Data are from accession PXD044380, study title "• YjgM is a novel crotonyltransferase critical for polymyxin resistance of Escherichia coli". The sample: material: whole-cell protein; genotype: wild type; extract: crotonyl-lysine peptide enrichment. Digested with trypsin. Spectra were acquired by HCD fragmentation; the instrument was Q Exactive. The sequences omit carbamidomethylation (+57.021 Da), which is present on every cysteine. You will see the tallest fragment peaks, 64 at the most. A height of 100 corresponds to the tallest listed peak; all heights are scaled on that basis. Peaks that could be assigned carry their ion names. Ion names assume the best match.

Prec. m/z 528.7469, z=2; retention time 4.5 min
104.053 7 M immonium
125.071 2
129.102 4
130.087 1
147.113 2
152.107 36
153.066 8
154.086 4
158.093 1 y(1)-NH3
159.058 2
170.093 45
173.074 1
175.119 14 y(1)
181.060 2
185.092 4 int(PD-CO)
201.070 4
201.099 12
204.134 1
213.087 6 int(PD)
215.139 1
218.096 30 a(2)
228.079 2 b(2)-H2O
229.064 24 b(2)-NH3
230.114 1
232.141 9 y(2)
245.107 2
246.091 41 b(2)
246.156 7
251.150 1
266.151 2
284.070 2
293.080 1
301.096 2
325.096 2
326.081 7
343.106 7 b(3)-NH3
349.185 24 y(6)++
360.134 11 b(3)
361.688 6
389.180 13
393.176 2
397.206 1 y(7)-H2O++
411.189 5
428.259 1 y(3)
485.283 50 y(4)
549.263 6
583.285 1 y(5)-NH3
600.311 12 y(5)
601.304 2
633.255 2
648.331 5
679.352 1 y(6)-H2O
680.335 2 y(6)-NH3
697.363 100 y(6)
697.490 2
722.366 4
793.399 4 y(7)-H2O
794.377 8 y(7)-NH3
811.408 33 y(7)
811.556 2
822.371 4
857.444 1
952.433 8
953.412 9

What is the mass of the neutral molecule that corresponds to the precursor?
1055.479 Da [(m/z − 1.00728) × 2].

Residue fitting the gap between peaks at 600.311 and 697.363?
Gap 97.052: proline (P), residue mass 97.053.

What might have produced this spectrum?
NMNPDGK(cr)GR
How sure: 99%
Could also be: none

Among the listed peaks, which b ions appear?
b2 and b3.

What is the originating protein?
Large ribosomal subunit assembly factor BipA (bipA, P0A3B3), residues 428 to 436.

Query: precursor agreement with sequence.
A theoretical m/z of 528.7482 puts the error at -2.4 ppm.

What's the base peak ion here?
m/z 697.363 is labelled y(6), which refers to the last 6 residues (PDGKGR), charge 1+.